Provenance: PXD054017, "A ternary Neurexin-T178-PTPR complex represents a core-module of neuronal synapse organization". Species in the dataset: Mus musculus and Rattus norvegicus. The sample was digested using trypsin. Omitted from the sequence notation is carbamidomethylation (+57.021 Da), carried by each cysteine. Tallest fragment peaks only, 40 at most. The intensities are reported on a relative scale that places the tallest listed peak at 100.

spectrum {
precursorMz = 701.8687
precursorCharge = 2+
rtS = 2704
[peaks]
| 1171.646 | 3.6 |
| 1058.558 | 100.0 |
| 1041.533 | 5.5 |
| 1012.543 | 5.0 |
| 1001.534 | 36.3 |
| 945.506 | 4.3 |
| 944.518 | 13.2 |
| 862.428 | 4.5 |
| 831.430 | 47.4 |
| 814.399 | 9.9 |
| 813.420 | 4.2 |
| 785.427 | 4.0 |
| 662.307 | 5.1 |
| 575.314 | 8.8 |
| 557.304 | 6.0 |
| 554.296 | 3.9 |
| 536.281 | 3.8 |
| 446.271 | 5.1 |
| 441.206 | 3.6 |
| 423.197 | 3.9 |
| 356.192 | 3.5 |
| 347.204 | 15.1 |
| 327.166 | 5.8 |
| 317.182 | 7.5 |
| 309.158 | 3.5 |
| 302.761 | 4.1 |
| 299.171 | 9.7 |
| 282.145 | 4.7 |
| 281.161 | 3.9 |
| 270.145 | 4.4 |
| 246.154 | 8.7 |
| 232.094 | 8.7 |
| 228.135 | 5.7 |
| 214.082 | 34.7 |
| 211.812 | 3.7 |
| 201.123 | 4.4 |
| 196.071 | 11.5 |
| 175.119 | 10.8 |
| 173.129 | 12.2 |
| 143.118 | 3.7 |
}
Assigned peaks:
173.129: SL-CO internal
175.119: y1
201.123: SL internal
214.082: b3-H2O
228.135: LGG internal
232.094: b3
246.154: y2
299.171: GLQ internal
327.166: b4-H2O
347.204: y3
356.192: GGLQ internal
441.206: b6-H2O
446.271: y4
554.296: b7-H2O
557.304: y5-H2O
575.314: y5
813.420: y7-H2O
814.399: y7-NH3
831.430: y7
944.518: y8
1001.534: y9
1041.533: y10-NH3
1058.558: y10
1171.646: y11
Best candidate: GSSLGGLQQT[Formyl]VTAR (probable)
Molecular formula: C57H99N19O22
Precursor mass error: +1.2 ppm
Matched intensity: 83%
Bonds covered: 10 of 13
Measured neutral mass: 1401.723 Da